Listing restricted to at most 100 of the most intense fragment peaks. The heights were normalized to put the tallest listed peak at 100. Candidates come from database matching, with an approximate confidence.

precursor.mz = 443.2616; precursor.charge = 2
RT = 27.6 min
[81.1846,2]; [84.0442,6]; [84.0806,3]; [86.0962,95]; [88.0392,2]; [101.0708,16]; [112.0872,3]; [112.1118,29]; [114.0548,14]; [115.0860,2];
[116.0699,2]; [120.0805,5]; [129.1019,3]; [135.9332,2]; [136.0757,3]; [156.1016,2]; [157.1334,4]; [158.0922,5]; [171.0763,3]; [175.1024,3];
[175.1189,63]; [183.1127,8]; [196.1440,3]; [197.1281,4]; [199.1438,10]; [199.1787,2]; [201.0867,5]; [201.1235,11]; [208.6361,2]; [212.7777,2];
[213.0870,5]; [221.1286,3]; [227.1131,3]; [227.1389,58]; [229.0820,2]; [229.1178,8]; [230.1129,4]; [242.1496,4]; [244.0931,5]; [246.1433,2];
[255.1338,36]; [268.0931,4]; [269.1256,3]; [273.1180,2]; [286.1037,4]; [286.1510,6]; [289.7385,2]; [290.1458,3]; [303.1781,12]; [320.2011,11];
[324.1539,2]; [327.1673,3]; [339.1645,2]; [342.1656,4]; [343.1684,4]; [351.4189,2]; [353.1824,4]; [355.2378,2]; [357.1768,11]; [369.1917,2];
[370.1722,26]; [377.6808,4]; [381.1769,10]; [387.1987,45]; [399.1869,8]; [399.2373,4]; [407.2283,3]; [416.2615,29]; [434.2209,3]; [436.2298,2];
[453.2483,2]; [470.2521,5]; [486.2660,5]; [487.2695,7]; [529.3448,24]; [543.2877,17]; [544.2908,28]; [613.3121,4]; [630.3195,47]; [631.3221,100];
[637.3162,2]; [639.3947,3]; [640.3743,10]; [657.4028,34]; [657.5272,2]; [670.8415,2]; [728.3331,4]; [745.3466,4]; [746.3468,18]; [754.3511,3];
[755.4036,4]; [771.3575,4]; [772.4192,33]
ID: DAVALLQR (prob. 0.50); else ENLLLQR (prob. 0.10); else other (prob. 0.40)
The fragments do not clearly separate these candidates.
Identified fragments (first sequence):
- 84.0442: imm Q-NH3
- 86.0962: imm L/I
- 88.0392: a1
- 101.0708: imm Q
- 112.0872: imm R-NH3
- 158.0922: y1-NH3
- 175.1189: y1
- 242.1496: int AVA
- 286.1510: y2-NH3
- 303.1781: y2
- 339.1645: b4-H2O
- 357.1768: b4
- 399.2373: y3-NH3
- 416.2615: y3
- 529.3448: y4

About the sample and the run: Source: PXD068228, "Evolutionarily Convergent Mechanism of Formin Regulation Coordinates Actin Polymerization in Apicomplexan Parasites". The biological material was derived from Toxoplasma gondii ME49. Experimental condition: strain: ME49; extract: in-gel tryptic digest. Proteins were proteolysed with trypsin. Analysis was carried out on Orbitrap Eclipse.